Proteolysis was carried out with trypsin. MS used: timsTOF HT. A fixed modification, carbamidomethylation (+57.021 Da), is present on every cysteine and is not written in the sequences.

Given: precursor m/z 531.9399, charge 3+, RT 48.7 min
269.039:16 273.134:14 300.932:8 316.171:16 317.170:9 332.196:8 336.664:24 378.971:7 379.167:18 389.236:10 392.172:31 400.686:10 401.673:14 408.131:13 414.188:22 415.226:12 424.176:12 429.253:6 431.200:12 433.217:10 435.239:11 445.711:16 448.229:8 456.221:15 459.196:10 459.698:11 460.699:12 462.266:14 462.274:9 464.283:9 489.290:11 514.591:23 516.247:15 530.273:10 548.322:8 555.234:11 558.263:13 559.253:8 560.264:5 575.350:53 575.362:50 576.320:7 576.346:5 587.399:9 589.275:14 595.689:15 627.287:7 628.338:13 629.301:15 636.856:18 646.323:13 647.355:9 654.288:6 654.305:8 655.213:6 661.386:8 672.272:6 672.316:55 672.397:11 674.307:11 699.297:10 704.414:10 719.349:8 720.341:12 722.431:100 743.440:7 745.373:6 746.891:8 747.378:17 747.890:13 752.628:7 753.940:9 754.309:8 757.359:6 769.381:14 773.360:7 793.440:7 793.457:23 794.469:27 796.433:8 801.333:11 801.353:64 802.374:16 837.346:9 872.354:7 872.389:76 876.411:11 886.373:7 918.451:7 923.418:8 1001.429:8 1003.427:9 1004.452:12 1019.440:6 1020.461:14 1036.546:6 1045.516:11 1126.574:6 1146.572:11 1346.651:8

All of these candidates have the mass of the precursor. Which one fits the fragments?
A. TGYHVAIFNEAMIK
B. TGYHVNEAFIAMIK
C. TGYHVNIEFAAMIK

B, TGYHVNEAFIAMIK.

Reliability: 0.99
Peak assignments:
y4: 462.274
y5: 575.362
y6: 722.431
y7: 793.457
y9: 1036.546
y13(2+): 746.891
b4: 459.196
b5: 558.263
b6: 672.316
b6(2+): 336.664
b7: 801.353
b8: 872.389
b9: 1019.440
y11-NH3(2+): 628.338
b6-H2O: 654.305
b7-H2O(2+): 392.172
b9-H2O: 1001.429
a5: 530.273
a7: 773.360
internal IAM: 316.171
internal AFI: 332.196
internal IAMI: 429.253